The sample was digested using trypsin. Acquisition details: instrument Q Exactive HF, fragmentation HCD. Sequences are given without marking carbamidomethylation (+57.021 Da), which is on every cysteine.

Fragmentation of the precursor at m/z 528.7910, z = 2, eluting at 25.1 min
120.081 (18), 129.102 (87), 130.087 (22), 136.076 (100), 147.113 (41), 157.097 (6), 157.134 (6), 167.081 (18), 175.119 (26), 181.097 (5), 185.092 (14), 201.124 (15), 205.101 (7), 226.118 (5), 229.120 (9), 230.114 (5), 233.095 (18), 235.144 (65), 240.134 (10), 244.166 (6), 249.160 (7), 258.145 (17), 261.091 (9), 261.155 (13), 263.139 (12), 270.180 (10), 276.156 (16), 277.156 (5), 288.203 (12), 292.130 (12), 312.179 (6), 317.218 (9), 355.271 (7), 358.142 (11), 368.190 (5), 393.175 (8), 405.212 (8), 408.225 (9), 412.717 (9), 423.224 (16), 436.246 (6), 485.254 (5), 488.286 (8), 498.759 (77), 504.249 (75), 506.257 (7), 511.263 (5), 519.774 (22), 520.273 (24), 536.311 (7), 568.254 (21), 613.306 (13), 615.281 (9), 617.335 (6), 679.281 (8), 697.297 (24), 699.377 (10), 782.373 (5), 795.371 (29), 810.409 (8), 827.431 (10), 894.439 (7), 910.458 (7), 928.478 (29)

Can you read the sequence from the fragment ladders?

Precursor record: m/z 528.7910 | charge 2+ | neutral mass 1055.567 Da.

Start at 19.018 (water plus a proton) and follow the y series from the C-terminus:
y1 147.113: +128.095 = K
y2 276.156: +129.043 = E
y3 423.224: +147.068 = F
y4 536.311: +113.087 = L/I
y5 699.377: +163.066 = Y
y6 827.431: +128.054 = Q
y7 928.478: +101.047 = T
Spacing between the final y ion and MH+: 128.10 = K

Sequence matched: KTQYLFEK (theoretical mass 1055.565 Da). Telling L from I takes more than these masses.

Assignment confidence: 0.99
Fragment assignments: 120.08: immonium F | 129.10: y1-18 | 130.09: y1-17 | 136.08: immonium Y | 147.11: y1 | 258.15: y2-18 | 276.16: y2 | 393.18: int(TQY) | 405.21: y3-18 | 423.22: y3 | 504.25: b4-17 | 520.27: p-17^2 | 536.31: y4 | 617.34: b5-17 | 699.38: y5 | 810.41: y6-17 | 827.43: y6 | 928.48: y7